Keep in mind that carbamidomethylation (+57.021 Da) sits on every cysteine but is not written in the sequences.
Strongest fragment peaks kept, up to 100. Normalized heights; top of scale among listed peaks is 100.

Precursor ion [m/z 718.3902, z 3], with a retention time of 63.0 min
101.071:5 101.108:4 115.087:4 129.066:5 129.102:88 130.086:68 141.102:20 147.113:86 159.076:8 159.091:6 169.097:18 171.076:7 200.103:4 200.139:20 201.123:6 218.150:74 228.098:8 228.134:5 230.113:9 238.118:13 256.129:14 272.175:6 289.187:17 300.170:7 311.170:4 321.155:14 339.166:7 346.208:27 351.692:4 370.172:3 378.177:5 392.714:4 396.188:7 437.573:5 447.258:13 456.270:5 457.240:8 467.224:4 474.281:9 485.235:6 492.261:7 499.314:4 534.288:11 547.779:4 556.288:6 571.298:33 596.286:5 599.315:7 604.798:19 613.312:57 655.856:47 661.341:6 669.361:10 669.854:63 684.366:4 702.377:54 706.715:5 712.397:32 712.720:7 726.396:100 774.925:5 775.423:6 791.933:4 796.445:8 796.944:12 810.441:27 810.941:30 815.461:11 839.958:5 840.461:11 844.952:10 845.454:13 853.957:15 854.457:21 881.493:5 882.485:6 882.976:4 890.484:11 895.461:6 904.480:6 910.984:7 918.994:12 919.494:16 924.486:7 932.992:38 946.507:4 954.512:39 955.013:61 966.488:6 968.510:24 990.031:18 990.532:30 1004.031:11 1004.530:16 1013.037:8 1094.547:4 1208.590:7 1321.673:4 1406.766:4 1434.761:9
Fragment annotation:
* 147.113 = y(1)
* 218.150 = y(2)
* 289.187 = y(3)
* 346.208 = y(4)
* 447.258 = y(5)
* 534.288 = y(6)
* 702.377 = y(8)
* 351.692 = y(8)^2
* 815.461 = y(9)
* 791.933 = y(17)^2
* 300.170 = b(2)
* 456.270 = b(3)
* 571.298 = b(4)
* 392.714 = b(6)^2
* 492.261 = b(9)^2
* 556.288 = b(10)^2
* 613.312 = b(11)^2
* 669.854 = b(12)^2
* 726.396 = b(13)^2
* 774.925 = b(14)^2
* 810.441 = b(15)^2
* 853.957 = b(16)^2
* 904.480 = b(17)^2
* 932.992 = b(18)^2
* 968.510 = b(19)^2
* 1004.031 = b(20)^2
* 129.102 = y(1)-18
* 130.086 = y(1)-17
* 200.139 = y(2)-18
* 201.123 = y(2)-17
* 684.366 = y(8)-18
* 918.994 = y(19)-17^2
* 966.488 = b(9)-17
* 1094.547 = b(10)-17
* 547.779 = b(10)-17^2
* 1208.590 = b(11)-17
* 604.798 = b(11)-17^2
* 1321.673 = b(12)-17
* 661.341 = b(12)-17^2
* 1434.761 = b(13)-17
* 844.952 = b(16)-18^2
* 924.486 = b(18)-17^2
* 272.175 = a(2)
* 712.720 = p-17^3
* 129.066 = internal GA
* 141.102 = internal PA-28
* 159.076 = internal AS
* 169.097 = internal PA
* 200.103 = internal AQ
* 228.134 = internal NI
* 230.113 = internal TGA
* 238.118 = internal PAS-18
* 256.129 = internal PAS
* 485.235 = internal PASTGA
* 101.071 = Q immonium
* 101.108 = K immonium
* 159.091 = W immonium
* 775.423 = b(14)^2+i
* 810.941 = b(15)^2+i
* 845.454 = b(16)-18^2+i
* 854.457 = b(16)^2+i
* 919.494 = y(19)-17^2+i
* 1004.530 = b(20)^2+i
Sequence: LWRDGRGAAQNIIPASTGAAK
Estimated confidence: 99%
Also possible: none
Mods: none | Molecular formula: C93H153N31O28 | Monoisotopic mass: 2152.1501 Da | Precursor mass error: -0.6 ppm | Backbone bonds with an ion: 16 of 20 | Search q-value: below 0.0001 | Observed mass: 2152.149 Da | Stretches of unproven order: L1-W2, G5-R6, G7-A9

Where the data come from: The sample was prepared from Mus musculus. Conditions of this sample: fraction: SAX fraction pH 11. The protein sample was treated with trypsin for digestion. Spectra were acquired by HCD fragmentation.